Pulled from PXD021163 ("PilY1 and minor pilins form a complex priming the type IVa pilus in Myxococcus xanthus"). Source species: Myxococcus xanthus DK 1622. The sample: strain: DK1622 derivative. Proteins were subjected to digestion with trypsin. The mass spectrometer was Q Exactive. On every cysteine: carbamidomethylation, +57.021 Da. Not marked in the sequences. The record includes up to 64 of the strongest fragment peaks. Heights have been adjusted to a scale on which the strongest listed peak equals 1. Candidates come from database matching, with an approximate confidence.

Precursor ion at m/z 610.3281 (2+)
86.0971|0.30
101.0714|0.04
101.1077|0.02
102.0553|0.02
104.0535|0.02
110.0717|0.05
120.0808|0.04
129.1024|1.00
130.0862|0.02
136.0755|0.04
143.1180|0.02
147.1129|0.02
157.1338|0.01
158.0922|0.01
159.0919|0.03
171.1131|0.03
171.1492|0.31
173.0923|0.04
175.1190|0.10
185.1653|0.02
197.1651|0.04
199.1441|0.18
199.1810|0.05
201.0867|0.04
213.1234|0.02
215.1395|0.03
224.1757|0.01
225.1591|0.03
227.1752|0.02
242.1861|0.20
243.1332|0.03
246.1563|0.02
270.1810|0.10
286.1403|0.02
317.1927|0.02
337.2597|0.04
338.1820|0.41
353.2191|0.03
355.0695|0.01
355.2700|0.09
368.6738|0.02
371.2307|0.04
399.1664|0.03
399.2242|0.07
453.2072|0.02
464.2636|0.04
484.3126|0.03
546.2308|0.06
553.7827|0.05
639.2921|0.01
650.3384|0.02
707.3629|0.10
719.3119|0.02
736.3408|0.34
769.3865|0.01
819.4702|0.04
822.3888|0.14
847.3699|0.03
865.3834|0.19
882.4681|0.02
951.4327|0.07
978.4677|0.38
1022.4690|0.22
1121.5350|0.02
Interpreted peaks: 86.0971 -> L/I immonium; 101.1077 -> K immonium; 102.0553 -> E immonium; 136.0755 -> Y immonium; 158.0922 -> y1-NH3; 159.0919 -> W immonium; 175.1190 -> y1; 215.1395 -> int. IE-CO; 224.1757 -> b2-H2O; 225.1591 -> b2-NH3; 242.1861 -> b2; 243.1332 -> int. IE; 337.2597 -> b3-H2O; 338.1820 -> y2; 353.2191 -> int. KIE-H2O; 355.2700 -> b3; 368.6738 -> y5^2+; 371.2307 -> int. KIE; 399.1664 -> int. PWD; 453.2072 -> y3; 484.3126 -> b4; 553.7827 -> y8^2+; 639.2921 -> y4; 719.3119 -> y5-NH3; 736.3408 -> y5; 847.3699 -> y6-H2O; 865.3834 -> y6; 882.4681 -> b7; 978.4677 -> y7
Best hit: LKIEPWDYR
Conf.: secure, 99%
Mods: none | Calculated mass: 1218.6397 Da | Intensity explained: 47% | Bond coverage: 8 of 8 | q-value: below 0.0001 | Source protein: Peptidyl-dipeptidase Dcp (dcp, Q1DA16) | Location: 374-382 | Species: Myxococcus xanthus